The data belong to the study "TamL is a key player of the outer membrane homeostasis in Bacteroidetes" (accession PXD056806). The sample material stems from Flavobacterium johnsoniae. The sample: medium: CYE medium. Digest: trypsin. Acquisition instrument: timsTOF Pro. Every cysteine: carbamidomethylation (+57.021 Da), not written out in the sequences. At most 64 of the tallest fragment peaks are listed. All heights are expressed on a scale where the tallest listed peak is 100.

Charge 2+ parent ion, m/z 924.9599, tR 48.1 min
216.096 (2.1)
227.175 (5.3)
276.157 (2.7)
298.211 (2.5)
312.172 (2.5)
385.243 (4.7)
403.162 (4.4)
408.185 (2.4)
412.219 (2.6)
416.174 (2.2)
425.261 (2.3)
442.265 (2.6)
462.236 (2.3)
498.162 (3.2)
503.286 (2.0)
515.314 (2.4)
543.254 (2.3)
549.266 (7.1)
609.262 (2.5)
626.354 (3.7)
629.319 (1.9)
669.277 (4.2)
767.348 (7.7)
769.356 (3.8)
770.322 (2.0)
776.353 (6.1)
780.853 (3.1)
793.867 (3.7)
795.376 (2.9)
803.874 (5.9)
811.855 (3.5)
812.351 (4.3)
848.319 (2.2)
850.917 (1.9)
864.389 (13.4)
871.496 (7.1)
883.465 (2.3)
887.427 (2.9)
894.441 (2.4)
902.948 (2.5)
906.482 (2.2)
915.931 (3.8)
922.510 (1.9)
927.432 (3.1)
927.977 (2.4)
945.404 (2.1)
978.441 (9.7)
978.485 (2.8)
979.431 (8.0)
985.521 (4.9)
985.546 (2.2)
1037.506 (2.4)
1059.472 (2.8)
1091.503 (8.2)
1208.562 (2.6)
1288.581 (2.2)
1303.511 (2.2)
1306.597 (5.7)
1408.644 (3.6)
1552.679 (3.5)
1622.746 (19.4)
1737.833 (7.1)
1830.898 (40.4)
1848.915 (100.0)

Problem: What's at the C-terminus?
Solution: Lysine, K.

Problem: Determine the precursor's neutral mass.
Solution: The m/z less the proton mass (1.00728), all multiplied by 2, is 1847.905 Da.

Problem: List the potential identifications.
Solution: LLASGTTNLNSNNSWEK, probability 99%

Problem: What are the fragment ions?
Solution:
1848.915	prec
1622.746	y15
864.389	y7
978.441	y8
1091.503	y9
767.348	y14-H2O(2+)
871.496	b9
549.266	y4
776.353	y14(2+)
1306.597	y11
227.175	b2
985.521	b10
385.243	b4
403.162	SWE internal
626.354	b7-H2O
276.157	y2
442.265	b5
298.211	b3
462.236	y3
1288.581	y11-H2O
216.096	ASG internal